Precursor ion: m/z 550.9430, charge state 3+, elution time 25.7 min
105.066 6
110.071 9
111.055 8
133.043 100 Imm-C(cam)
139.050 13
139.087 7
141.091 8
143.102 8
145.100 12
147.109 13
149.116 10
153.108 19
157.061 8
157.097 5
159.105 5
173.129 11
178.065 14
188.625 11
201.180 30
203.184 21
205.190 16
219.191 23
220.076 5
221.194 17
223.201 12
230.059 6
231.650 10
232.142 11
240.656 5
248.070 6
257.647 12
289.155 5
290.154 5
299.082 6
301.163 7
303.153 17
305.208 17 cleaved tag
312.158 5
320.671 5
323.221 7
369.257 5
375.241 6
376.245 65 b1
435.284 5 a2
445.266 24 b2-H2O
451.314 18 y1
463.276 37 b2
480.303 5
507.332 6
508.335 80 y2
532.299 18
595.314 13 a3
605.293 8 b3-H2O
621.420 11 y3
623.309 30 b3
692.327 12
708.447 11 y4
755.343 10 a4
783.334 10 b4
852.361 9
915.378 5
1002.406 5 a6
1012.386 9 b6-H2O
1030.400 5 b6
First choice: [iTRAQ8plex]-ASC[Carbamidomethyl]C[Carbamidomethyl]C[Carbamidomethyl]SLGK[iTRAQ8plex], probability 99%
Formula: C52[13C]14H115N19[15N]2O21S3
Calculated mass: 1649.8149 Da
Explained intensity: 50%
Bond coverage: 8 of 8
Measured neutral mass: 1649.807 Da
Order taken from the database: none

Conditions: Species: Capra hircus. The protease here was trypsin. The mass spectrometer used for acquisition was Q Exactive HF.